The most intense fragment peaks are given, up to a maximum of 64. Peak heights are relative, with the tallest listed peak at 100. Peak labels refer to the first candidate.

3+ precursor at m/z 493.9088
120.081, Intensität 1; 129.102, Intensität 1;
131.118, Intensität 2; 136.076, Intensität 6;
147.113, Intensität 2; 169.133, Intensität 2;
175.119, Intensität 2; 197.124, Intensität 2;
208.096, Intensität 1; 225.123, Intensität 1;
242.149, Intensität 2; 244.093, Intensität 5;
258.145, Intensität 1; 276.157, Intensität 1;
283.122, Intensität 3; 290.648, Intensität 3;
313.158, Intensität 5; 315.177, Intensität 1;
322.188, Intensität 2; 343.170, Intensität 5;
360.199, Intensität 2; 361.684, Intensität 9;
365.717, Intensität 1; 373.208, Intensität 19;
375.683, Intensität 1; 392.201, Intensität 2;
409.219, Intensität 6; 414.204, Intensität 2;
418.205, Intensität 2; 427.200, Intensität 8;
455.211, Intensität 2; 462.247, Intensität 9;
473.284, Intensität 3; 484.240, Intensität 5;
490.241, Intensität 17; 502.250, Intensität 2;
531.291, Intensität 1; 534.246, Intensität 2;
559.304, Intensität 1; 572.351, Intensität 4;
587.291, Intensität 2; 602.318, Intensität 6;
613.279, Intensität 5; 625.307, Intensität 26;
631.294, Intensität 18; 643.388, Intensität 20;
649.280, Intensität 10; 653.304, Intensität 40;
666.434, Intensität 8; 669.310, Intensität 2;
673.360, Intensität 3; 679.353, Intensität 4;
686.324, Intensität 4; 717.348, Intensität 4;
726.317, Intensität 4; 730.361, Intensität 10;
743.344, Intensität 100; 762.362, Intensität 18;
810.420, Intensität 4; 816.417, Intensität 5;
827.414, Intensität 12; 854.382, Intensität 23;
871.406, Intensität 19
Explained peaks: 147.113 [y1 +K] | 276.157 [y2 +E] | 373.208 [y3 +P] | 502.250 [y4 +E] | 631.294 [y5 +E] | 730.361 [y6 +V] | 827.414 [y7 +P] | 343.170 [b3 +GRE] | 490.241 [b4 +F] | 653.304 [b5 +Y] | 375.683 [b6++ +P] | 129.102 [y1-H2O] | 258.145 [y2-H2O] | 484.240 [y4-H2O] | 613.279 [y5-H2O] | 315.177 [a3] | 462.247 [a4] | 625.307 [a5] | 455.211 [int(PVEE)] | 120.081 [immonium F] | 136.076 [immonium Y]
Call: GREFYPVEEPEK
Certainty: 99%
Theoretical neutral mass: 1478.7042 Da
Explained intensity: 38%
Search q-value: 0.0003
Measured neutral mass: 1478.705 Da

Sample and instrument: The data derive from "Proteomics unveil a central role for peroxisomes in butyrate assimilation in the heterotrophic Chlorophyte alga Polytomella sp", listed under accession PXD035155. Species: Polytomella sp. SAG 198.80. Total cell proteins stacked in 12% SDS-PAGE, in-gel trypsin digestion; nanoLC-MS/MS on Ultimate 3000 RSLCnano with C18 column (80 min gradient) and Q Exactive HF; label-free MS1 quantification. Experimental condition: strain: SAG 198.80; material: cells; medium: HBP medium with butyrate (1 gC/L); time: exponential growth phase. Digestion protease: trypsin. The measurements were made on Q Exactive HF.